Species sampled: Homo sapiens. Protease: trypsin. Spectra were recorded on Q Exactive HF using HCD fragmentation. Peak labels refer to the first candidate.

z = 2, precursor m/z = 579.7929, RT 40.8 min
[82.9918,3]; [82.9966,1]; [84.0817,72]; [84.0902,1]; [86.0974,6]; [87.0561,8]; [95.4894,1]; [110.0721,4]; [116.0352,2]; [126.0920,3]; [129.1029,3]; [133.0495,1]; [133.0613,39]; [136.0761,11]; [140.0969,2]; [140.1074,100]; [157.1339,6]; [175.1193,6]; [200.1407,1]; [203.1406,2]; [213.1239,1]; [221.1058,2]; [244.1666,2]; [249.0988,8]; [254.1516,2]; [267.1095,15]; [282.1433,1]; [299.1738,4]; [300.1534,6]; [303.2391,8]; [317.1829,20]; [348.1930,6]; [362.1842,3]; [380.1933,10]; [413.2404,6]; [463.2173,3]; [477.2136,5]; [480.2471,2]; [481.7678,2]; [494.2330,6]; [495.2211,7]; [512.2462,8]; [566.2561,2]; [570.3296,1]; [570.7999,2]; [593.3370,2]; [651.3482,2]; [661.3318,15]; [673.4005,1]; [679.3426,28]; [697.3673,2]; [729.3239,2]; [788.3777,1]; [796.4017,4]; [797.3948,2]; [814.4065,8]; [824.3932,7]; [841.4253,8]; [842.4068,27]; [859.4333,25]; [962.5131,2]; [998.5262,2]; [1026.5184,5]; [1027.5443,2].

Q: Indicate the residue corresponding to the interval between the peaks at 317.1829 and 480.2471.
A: Taking the difference yields 163.0642, in agreement with tyrosine (Y), residue mass 163.0633.

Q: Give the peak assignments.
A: 86.0974 = L/I immonium, 87.0561 = N immonium, 110.0721 = H immonium, 116.0352 = y(1)-NH3, 133.0613 = y(1), 136.0761 = Y immonium, 249.0988 = b(2)-H2O, 267.1095 = b(2), 299.1738 = y(2)-H2O, 300.1534 = y(2)-NH3, 317.1829 = y(2), 348.1930 = int(K(+56.03)Y), 362.1842 = b(3)-H2O, 380.1933 = b(3), 413.2404 = int(IDK(+56.03)), 463.2173 = y(3)-NH3, 477.2136 = b(4)-H2O, 480.2471 = y(3), 495.2211 = b(4), 651.3482 = a(5), 661.3318 = b(5)-H2O, 679.3426 = b(5), 814.4065 = a(6), 824.3932 = b(6)-H2O, 842.4068 = b(6), 998.5262 = a(7), 1026.5184 = b(7)

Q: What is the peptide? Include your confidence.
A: EHIDK(+56.03)YK(+56.03)N, probability 0.90

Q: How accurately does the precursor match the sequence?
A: Calculated m/z: 579.7931; error: -0.4 ppm.